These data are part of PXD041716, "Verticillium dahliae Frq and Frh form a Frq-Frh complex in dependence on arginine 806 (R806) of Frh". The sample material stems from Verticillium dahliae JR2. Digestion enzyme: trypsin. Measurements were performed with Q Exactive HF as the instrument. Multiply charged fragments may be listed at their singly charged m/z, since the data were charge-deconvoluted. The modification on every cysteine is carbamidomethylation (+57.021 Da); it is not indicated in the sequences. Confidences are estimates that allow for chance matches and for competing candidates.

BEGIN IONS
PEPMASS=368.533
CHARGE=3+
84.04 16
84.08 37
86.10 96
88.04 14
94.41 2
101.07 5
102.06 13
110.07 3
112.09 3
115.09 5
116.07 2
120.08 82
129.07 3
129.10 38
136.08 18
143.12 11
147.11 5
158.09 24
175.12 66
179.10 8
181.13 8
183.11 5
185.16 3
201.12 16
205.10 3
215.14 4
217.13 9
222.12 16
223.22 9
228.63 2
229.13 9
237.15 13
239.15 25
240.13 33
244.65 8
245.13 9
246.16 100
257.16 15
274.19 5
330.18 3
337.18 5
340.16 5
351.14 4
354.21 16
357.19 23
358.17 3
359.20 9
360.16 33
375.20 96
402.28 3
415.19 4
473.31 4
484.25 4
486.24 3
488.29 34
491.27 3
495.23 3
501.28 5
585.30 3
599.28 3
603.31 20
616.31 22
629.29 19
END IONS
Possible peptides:
- KQPFDLEAR (99%)
PTMs: none; Elemental formula: C49H78N14O15; Matched intensity: 78%; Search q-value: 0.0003; Neutral mass: 1102.577 Da; Residues whose order the peaks leave open: K1-Q2
Fragment annotation: imm(E-H2O) at 84.04; imm(K-NH3) at 84.08; imm(L/I) at 86.10; imm(D) at 88.04; imm(Q) at 101.07; imm(E) at 102.06; imm(R-NH3) at 112.09; b2-H2O++ at 120.08; y1-NH3+ at 158.09; y1+ at 175.12; y3-H2O++ at 179.10; internal PF-CO at 217.13; y2-NH3+ at 229.13; b2-H2O+ at 239.15; b2-NH3+ at 240.13; y4++ at 244.65; internal PF at 245.13; y2+ at 246.16; b2+ at 257.16; b3-NH3+ at 337.18; b3+ at 354.21; y3-H2O+ at 357.19; y3-NH3+ at 358.17; internal PFD at 360.16; y3+ at 375.20; b4-NH3+ at 484.25; y4+ at 488.29; b4+ at 501.28; y5-H2O+ at 585.30; b5-NH3+ at 599.28; y5+ at 603.31; b5+ at 616.31